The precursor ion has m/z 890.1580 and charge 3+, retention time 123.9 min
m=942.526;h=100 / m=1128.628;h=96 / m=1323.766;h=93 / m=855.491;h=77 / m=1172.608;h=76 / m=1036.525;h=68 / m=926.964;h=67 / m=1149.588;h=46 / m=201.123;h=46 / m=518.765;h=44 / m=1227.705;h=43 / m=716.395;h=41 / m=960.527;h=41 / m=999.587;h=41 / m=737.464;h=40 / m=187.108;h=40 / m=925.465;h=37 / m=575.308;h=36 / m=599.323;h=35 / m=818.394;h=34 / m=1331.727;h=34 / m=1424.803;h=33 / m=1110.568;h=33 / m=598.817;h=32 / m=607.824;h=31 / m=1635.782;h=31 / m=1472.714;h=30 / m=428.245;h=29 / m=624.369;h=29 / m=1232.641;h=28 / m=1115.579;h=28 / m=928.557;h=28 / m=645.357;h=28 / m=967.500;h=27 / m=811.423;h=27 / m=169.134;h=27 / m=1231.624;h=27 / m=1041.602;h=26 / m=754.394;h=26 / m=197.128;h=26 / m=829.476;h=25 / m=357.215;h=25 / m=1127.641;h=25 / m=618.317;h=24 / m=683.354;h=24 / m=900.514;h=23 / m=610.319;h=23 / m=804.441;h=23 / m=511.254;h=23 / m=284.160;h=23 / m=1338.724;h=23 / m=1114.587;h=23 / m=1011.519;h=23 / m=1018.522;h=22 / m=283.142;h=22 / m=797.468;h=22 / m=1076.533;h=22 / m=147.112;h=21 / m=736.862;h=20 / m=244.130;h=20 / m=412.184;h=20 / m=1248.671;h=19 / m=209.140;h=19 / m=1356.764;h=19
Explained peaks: 147.11 y1 +K, 855.49 y8, 942.53 y9 +S, 1041.60 y10 +V, 1128.63 y11 +S, 1227.71 y12 +V, 357.22 b3 +IGK(+58.01), 428.25 b4 +A, 624.37 b6 +PV, 737.46 b7 +I, 607.82 b11²⁺, 1338.72 y13-NH3, 598.82 b11-H2O²⁺, 599.32 b11-NH3²⁺, 283.14 int(PAN), 284.16 int(VSP), 412.18 int(PANE), 511.25 int(PANEV), 610.32 int(PANEVV)
Assignment: IGK(+58.01)APVIFDNTVQVSVSPANEVVVK [0.40]

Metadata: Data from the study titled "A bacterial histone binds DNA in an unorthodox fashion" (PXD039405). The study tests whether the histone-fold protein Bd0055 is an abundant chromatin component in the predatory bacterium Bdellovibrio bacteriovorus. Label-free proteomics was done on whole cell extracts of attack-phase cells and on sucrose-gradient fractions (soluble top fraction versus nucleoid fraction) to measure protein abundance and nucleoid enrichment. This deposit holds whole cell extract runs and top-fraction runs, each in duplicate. The sample: organism: Bdellovibrio bacteriovorus; material: cells; extract: whole cell extract; method: Q Exactive, HCD, 120 min gradient. Digestion enzyme: trypsin. The experiment used HCD for fragmentation.